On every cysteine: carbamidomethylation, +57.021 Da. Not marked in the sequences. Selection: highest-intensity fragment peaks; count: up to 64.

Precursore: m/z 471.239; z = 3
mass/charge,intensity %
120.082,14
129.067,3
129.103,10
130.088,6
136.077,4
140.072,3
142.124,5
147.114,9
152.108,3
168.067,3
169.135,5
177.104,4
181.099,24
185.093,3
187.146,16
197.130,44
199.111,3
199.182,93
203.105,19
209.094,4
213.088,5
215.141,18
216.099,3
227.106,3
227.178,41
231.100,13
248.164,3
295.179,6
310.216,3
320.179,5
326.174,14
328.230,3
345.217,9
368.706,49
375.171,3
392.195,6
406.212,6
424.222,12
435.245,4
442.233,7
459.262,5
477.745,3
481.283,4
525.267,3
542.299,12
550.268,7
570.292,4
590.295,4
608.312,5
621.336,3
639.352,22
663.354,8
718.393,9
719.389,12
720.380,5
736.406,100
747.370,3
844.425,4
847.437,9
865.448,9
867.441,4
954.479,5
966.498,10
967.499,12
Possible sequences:
1. EITNSGFLDCKK	0.85
Mods: only the fixed ones
Chemical formula: C60H98N16O21S
Monoisotopic mass: 1410.6813 Da
Explained intensity: 14%
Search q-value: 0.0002
Measured neutral mass: 1410.695 Da
Order not shown by the fragments: E1-N4, G6-F7, C10-K11
Fragment matches: 120.082 = imm(F), 129.103 = y1-H2O, 130.088 = y1-NH3, 147.114 = y1, 215.141 = a2, 326.174 = b3-H2O, 435.245 = y3, 477.745 = y8++, 550.268 = y4, 663.354 = y5, 844.425 = b8-H2O, 867.441 = y7, 954.479 = y8

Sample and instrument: The protein sample was treated with trypsin for digestion. How were the spectra acquired? On Orbitrap Fusion Lumos, using HCD.